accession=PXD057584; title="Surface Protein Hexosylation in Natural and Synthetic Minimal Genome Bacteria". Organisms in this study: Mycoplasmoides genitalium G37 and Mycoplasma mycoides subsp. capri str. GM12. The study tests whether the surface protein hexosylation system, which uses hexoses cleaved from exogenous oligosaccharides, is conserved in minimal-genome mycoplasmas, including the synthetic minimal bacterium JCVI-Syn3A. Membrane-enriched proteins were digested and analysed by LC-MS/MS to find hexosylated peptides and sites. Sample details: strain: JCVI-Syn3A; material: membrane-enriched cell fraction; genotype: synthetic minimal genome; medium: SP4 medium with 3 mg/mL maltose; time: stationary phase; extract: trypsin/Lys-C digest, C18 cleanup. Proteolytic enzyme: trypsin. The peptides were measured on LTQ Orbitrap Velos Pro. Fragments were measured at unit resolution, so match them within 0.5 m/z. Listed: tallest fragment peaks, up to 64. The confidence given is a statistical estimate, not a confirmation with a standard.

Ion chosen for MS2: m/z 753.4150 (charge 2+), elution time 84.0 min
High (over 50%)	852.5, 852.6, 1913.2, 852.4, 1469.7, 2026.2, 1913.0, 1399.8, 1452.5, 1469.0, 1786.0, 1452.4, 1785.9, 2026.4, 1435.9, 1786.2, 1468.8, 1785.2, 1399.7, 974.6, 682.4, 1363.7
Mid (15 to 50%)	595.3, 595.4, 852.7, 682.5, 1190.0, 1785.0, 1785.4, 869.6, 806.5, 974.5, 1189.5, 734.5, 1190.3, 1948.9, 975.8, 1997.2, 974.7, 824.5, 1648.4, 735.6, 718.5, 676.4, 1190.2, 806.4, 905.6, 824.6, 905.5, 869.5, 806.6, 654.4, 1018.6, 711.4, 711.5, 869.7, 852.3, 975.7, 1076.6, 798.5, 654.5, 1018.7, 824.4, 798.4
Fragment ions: y5 at 595.3; y6 at 682.4; y8 at 852.5; b6 at 654.4; b7 at 711.4; b8 at 824.5; y10-H2O at 1018.7; b8-H2O at 806.5
Putative peptide: [Carbamidomethyl]-AVIELAGISDVYAK (20%); AVIE[Carbamidomethyl]LAGISDVYAK (10%)
The fragments leave the site open.